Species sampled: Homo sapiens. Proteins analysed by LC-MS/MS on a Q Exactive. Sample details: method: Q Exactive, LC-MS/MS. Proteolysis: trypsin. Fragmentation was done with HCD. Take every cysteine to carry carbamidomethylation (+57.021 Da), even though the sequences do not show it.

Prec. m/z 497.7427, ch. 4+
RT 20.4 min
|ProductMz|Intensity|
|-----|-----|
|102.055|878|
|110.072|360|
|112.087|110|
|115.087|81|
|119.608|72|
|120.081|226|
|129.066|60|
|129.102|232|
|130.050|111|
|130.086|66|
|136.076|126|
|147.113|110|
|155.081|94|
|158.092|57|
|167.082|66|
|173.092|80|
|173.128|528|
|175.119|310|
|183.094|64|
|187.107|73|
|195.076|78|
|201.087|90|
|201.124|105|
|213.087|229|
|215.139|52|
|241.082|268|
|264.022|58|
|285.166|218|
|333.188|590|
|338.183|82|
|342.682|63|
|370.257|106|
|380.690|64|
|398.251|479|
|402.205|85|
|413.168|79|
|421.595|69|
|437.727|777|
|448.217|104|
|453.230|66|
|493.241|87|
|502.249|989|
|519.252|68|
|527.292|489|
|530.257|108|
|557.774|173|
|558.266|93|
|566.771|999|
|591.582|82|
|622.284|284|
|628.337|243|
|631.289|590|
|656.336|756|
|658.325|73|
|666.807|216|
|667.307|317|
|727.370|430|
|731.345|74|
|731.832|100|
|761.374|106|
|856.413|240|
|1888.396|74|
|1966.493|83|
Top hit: RQLEEAEEEAQRAN(+0.98)ASR [99%]
Mods: deamidation on N14 | Molecular formula: C78H130N28O33 | Monoisotopic mass: 1986.9355 Da | Precursor error: +3.1 ppm | Residues the ladder does not order: R1-Q2, A15-S16
Explained peaks:
* 102.055 = Imm-E
* 112.087 = Imm-R-NH3
* 158.092 = y1-NH3
* 173.092 = internal-EA-CO
* 175.119 = y1
* 201.087 = internal-EA
* 285.166 = b2
* 333.188 = y3
* 338.183 = y6++
* 370.257 = a3
* 398.251 = b3
* 402.205 = y7++
* 437.727 = y8++
* 448.217 = y4
* 493.241 = b8++
* 502.249 = y9++
* 519.252 = y5
* 527.292 = b4
* 557.774 = y10-H2O++
* 558.266 = y10-NH3++
* 566.771 = y10++
* 622.284 = y11-H2O++
* 628.337 = a5
* 631.289 = y11++
* 656.336 = b5
* 658.325 = y6-NH3
* 666.807 = y12++
* 667.307 = y12++ 13C
* 727.370 = b6
* 856.413 = b7